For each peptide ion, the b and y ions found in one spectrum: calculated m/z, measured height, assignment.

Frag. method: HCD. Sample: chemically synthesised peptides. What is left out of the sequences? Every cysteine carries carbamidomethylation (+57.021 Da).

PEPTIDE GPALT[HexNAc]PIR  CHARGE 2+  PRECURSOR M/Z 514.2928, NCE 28
155.081 0.70 = b2
175.119 0.23 = y1
226.119 0.91 = b3
339.203 0.31 = b4
385.256 1.00 = y3
689.383 0.52 = y4
802.467 0.29 = y5
873.504 0.30 = y6

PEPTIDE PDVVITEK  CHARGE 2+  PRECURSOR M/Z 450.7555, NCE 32
147.113 0.37 = y1
213.087 1.00 = b2
276.155 0.18 = y2
312.155 0.53 = b3
377.203 0.65 = y3
411.224 0.28 = b4
490.287 0.44 = y4
524.308 0.08 = b5
589.356 0.41 = y5
625.356 0.02 = b6
688.424 0.49 = y6
803.451 0.79 = y7

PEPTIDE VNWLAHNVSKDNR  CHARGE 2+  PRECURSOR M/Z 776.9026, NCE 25
175.119 0.06 = y1
214.119 0.14 = b2
289.162 1.00 = y2
400.198 0.40 = b3
404.189 0.06 = y3
485.247 0.17 = y8++
513.282 0.06 = b4
520.765 0.14 = y9++
577.307 0.14 = y10++
584.319 0.09 = b5
619.316 0.14 = y5
670.347 0.63 = y11++
718.384 0.17 = y6
721.378 0.26 = b6
727.368 0.20 = y12++
832.427 0.40 = y7
835.421 0.09 = b7
934.489 0.09 = b8
969.486 0.60 = y8
1040.523 0.63 = y9
1153.607 0.11 = y10
1264.643 0.63 = b11

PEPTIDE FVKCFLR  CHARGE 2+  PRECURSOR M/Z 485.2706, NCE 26
175.119 0.08 = y1
247.144 0.18 = b2
288.203 0.02 = y2
362.202 0.87 = y5++
375.239 0.01 = b3
411.736 0.27 = y6++
435.271 0.09 = y3
535.270 0.03 = b4
595.302 0.60 = y4
723.397 1.00 = y5
795.422 0.02 = b6
822.465 0.08 = y6

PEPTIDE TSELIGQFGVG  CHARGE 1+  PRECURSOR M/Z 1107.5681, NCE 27
175.108 0.03 = y2
189.087 0.05 = b2
232.129 0.01 = y3
318.130 0.34 = b3
379.198 0.22 = y4
431.214 1.00 = b4
507.256 0.14 = y5
544.298 0.53 = b5
564.278 0.24 = y6
601.319 0.16 = b6
677.362 0.21 = y7
729.378 0.40 = b7
790.446 0.11 = y8
876.446 0.47 = b8
933.468 0.25 = b9
1032.536 0.23 = b10

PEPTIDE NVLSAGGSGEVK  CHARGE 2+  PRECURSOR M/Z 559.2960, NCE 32
147.113 0.04 = y1
214.119 0.82 = b2
246.181 0.09 = y2
327.203 0.25 = b3
375.224 0.02 = y3
414.235 0.03 = b4
432.245 0.06 = y4
519.277 0.05 = y5
576.299 0.08 = y6
633.320 0.40 = y7
704.357 0.35 = y8
791.389 0.93 = y9
904.473 1.00 = y10

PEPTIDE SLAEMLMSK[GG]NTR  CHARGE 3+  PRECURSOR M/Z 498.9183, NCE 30
175.119 0.07 = y1
201.123 0.67 = b2
272.160 0.08 = b3
276.167 0.06 = y2
316.677 0.02 = y4++
360.193 0.10 = y5++
390.210 0.22 = y3
401.203 0.06 = b4
425.714 0.17 = y6++
482.256 0.20 = y7++
532.244 0.05 = b5
547.776 0.28 = y8++
612.297 0.09 = y9++
632.347 0.24 = y4
645.328 0.03 = b6
647.816 0.36 = y10++
704.358 0.01 = y11++
719.379 0.97 = y5
850.420 1.00 = y6
963.504 0.42 = y7
1094.545 0.19 = y8

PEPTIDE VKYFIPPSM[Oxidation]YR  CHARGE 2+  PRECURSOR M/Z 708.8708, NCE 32
175.119 0.03 = y1
228.171 0.21 = b2
338.182 0.01 = y2
383.681 0.05 = y6++
391.234 0.13 = b3
538.302 0.07 = b4
651.386 0.11 = b5
659.337 0.02 = y10++
669.302 0.05 = y5
766.355 1.00 = y6
879.439 0.12 = y7
1026.508 0.12 = y8
1189.571 0.16 = y9

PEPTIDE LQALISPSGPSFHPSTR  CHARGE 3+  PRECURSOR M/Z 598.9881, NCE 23
242.150 0.41 = b2
313.187 0.30 = b3
426.271 0.22 = b4
460.251 0.11 = y4
493.246 0.04 = y9++
536.762 0.04 = y10++
539.355 0.07 = b5
585.289 0.57 = y11++
597.310 0.04 = y5
626.387 0.02 = b6
628.805 0.91 = y12++
685.347 0.52 = y13++
741.889 0.30 = y14++
777.407 1.00 = y15++
928.464 0.04 = y8
1169.570 0.04 = y11

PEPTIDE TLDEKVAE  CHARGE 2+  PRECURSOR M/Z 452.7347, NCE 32
148.060 0.38 = y1
215.139 0.49 = b2
219.098 0.18 = y2
330.166 0.09 = b3
402.211 0.04 = y7++
446.261 0.29 = y4
575.304 0.25 = y5
690.330 1.00 = y6
757.409 0.04 = b7
803.415 0.07 = y7